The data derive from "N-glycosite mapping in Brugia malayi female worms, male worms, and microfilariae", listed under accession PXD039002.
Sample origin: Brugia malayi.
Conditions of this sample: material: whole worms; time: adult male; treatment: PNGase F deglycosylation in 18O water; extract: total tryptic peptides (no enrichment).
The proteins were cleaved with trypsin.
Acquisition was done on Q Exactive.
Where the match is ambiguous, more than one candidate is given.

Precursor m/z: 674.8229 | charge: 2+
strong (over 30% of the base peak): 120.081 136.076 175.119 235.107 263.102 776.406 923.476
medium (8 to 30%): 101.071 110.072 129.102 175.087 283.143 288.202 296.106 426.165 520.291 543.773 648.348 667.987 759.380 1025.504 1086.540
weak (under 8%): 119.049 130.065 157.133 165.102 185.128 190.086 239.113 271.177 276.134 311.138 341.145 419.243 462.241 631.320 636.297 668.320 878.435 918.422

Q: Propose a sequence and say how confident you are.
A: DFYFQQTMLR (prob. 0.99)

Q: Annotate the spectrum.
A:
m/z 101.071: imm(Q)
m/z 120.081: imm(F)
m/z 136.076: imm(Y)
m/z 175.119: y1
m/z 235.107: a2
m/z 263.102: b2
m/z 271.177: y2-17
m/z 276.134: internal FQ
m/z 283.143: internal FY-28
m/z 288.202: y2
m/z 311.138: internal FY
m/z 419.243: y3
m/z 426.165: b3
m/z 462.241: y7^2
m/z 520.291: y4
m/z 543.773: y8^2
m/z 631.320: y5-17
m/z 648.348: y5
m/z 759.380: y6-17
m/z 776.406: y6
m/z 923.476: y7
m/z 1086.540: y8